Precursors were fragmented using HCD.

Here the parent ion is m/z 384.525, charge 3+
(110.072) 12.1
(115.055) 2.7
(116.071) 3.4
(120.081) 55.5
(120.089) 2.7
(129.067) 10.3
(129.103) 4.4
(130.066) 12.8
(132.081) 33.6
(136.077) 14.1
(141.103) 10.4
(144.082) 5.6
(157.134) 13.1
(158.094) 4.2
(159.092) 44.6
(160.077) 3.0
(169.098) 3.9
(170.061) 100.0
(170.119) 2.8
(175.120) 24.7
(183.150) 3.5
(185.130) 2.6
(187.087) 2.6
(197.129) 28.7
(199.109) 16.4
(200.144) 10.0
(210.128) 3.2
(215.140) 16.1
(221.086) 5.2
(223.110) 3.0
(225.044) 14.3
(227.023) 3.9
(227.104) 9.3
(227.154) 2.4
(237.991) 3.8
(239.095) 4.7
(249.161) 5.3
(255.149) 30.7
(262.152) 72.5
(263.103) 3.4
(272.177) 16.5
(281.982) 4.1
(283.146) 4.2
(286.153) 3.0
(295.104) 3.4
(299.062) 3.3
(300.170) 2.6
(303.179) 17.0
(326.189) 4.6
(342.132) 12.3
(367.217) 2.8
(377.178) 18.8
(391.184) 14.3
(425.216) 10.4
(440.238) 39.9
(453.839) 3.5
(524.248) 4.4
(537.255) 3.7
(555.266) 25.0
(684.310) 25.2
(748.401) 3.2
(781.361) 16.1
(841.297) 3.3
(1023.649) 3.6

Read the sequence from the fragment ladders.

The precursor appears at m/z 384.525 with charge 3+; its neutral mass is 1150.553 Da.

From a start of water plus a proton (19.018), the y ions read from the C-terminal end:
y1 175.120: +156.102 = R
y2 303.179: +128.059 = Q
y3 440.238: +137.059 = H
y4 555.266: +115.028 = D
y5 684.310: +129.044 = E
y6 781.361: +97.051 = P
Mass difference, last y ion to MH+: 370.20 = residues left unassigned

Putting the steps together: [gap 370.20]PEDHQR. This is not a full sequence.

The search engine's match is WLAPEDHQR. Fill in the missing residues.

- WLA: calculated 370.200, observed 370.20
Total: 1150.552 Da calculated, 1150.553 Da from the precursor.

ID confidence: confident
Assignments: {"imm H": 110.072, "y(1)-NH3": 158.094, "imm W": 159.092, "y(1)": 175.120, "a(2)": 272.177, "y(2)-NH3": 286.153, "b(2)": 300.170, "y(2)": 303.179, "PED internal": 342.132, "y(6)²⁺": 391.184, "y(3)": 440.238, "y(4)-H2O": 537.255, "y(4)": 555.266, "y(5)": 684.310, "y(6)": 781.361}